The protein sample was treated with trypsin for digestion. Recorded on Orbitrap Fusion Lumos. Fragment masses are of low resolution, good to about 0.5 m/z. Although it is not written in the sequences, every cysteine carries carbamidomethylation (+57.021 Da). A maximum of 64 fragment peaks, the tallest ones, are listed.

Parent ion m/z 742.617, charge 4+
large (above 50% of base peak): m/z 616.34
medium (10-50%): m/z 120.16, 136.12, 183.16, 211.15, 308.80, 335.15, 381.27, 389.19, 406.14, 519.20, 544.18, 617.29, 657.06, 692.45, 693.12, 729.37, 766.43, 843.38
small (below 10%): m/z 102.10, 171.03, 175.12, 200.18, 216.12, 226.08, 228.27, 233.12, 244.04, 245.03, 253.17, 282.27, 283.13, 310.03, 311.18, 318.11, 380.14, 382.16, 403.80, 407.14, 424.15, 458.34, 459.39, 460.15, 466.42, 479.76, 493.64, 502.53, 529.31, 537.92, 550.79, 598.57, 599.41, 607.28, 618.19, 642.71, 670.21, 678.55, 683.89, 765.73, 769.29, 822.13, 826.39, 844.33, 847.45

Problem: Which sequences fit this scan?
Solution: DHKYPYQAPLVAFYSTNENLPLACR
Confidence: 99%

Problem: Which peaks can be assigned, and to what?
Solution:
y1+	175.12
y2+	335.15
y3+	406.14
y4+	519.20
y5+	616.34
y5++	308.80
y6+	729.37
y7+	843.38
b2+	253.17
b3+	381.27
b4+	544.18
b8++	502.53
b9++	550.79
b10++	607.28
b11++	657.06
b12++	692.45
b14++	847.45
y2-NH3+	318.11
y3-NH3+	389.19
y7-NH3+	826.39
immonium F	120.16
immonium Y	136.12
y3+ M+1	407.14
y5+ M+1	617.29
y7+ M+1	844.33

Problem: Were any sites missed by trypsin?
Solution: The chain stayed uncut after K3, which makes 1.